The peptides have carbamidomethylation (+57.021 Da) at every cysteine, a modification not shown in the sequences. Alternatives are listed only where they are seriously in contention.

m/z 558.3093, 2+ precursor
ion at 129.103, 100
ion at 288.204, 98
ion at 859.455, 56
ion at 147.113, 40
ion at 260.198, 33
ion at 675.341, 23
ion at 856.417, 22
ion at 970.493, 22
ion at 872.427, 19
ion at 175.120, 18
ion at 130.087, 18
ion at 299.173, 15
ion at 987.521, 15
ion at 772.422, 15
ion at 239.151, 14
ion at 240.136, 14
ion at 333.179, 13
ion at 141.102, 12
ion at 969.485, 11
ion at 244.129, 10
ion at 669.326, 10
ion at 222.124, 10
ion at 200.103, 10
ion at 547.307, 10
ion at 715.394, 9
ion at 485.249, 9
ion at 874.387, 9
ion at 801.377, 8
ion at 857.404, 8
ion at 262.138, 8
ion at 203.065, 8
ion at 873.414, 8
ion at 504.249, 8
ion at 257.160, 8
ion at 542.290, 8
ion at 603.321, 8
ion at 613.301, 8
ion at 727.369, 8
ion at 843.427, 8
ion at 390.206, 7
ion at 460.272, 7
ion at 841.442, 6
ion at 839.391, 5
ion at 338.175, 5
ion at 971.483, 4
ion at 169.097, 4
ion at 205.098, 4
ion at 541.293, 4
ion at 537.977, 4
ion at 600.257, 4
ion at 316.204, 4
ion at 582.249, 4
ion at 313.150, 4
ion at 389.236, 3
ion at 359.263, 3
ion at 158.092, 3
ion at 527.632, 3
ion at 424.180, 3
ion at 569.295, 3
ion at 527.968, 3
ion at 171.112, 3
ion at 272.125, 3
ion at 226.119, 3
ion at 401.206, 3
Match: KQSGPASAEIK
Posterior probability: 99%
Theoretical neutral mass: 1114.5982 Da
Precursor error: +5.2 ppm
Intensity explained: 52%
Bond coverage: 9 of 10
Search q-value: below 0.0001
Neutral mass: 1114.604 Da
Order not shown by the fragments: P5-A6
Peak annotations:
129.103,y_1-H2O
130.087,y_1-NH3
147.113,y_1
226.119,GPA internal
239.151,b_2-H2O
240.136,b_2-NH3
257.160,b_2
260.198,y_2
313.150,SGPA internal
316.204,a_3
389.236,y_3
460.272,y_4
485.249,b_10^2
547.307,y_5
569.295,b_6
715.394,y_7
727.369,b_8
772.422,y_8
839.391,b_9-NH3
841.442,y_9-H2O
856.417,b_9
859.455,y_9
969.485,b_10
970.493,y_10-NH3
987.521,y_10

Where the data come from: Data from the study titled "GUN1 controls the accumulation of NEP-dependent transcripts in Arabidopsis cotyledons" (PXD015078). The sample material stems from Arabidopsis thaliana. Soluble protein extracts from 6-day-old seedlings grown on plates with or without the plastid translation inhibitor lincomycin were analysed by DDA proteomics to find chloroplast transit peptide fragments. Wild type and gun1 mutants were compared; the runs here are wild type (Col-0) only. Conditions of this sample: strain: Col-0; genotype: wild type; material: seedlings (cotyledons); treatment: none (no lincomycin); time: 6 days after sowing; extract: soluble protein fraction. Digestion protease: trypsin. Run on Q Exactive.